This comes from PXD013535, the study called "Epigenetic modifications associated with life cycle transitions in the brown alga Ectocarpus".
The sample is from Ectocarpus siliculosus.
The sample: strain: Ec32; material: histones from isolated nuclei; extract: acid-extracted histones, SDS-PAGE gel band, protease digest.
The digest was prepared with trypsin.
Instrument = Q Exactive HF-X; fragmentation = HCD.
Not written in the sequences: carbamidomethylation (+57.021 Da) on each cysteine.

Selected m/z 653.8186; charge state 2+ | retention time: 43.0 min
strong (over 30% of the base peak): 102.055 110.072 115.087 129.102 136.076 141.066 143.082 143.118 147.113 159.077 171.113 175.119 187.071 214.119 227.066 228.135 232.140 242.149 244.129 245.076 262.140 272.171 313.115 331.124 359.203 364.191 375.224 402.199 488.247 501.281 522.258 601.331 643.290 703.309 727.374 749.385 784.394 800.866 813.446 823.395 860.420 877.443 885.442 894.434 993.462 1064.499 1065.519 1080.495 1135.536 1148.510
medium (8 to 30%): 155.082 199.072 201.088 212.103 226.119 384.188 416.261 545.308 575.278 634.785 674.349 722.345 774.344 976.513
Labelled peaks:
mz,ion
147.113,y1
262.140,y2
375.224,y3
522.258,y4
749.385,y6
877.443,y7
976.513,y8
187.071,b2
331.124,b4
129.102,y1-H2O
244.129,y2-H2O
813.446,y7-CH4SO
860.420,y7-NH3
313.115,b4-H2O
159.077,a2
Rank 1: ADSGVQNLM[Oxidation]LDK [99%]
Modified residues: oxidation on M9
Formula: C53H91N15O21S
Theoretical neutral mass: 1305.6235 Da
Error: -0.6 ppm
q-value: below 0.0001
Observed mass: 1305.623 Da
Likely also present: EDLSNIHTEEDEEIQR (3+, m/z 652.96): y1 175.119, b2 245.076, y3 416.261, y4 545.308, y5 674.349, y9 1148.510